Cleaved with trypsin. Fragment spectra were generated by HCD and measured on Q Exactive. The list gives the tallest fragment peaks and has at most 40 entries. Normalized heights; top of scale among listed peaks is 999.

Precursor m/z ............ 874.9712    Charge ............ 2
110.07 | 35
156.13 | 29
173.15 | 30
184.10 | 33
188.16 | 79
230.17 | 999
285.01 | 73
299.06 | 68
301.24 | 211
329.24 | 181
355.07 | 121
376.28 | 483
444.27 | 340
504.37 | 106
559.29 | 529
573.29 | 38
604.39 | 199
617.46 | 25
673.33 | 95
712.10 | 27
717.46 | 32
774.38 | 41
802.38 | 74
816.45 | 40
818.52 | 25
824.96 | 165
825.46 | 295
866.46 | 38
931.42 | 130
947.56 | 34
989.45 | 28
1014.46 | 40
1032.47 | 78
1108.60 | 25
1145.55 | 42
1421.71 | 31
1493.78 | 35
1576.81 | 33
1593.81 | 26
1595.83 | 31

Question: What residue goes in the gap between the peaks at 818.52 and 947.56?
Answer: The two peaks differ by 129.04; this matches glutamate (E), residue mass 129.04.

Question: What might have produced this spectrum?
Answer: [+229.1629]-VDDNEETIK[+100.0160]K[+229.1629] (prob. 90%)

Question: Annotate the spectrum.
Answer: 230.17: whole tag, 301.24: a1, 329.24: b1, 376.28: y1, 444.27: b2, 559.29: b3, 604.39: y2, 673.33: b4, 717.46: y3, 774.38: a5, 802.38: b5, 818.52: y4, 866.46: prec-NH3++, 931.42: b6, 947.56: y5, 1014.46: b7-H2O, 1032.47: b7, 1145.55: b8

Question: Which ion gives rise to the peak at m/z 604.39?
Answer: The signal at m/z 604.39 is annotated y2: the last 2 residues (KK), charge 1+.

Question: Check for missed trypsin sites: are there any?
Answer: Missed cleavages: none.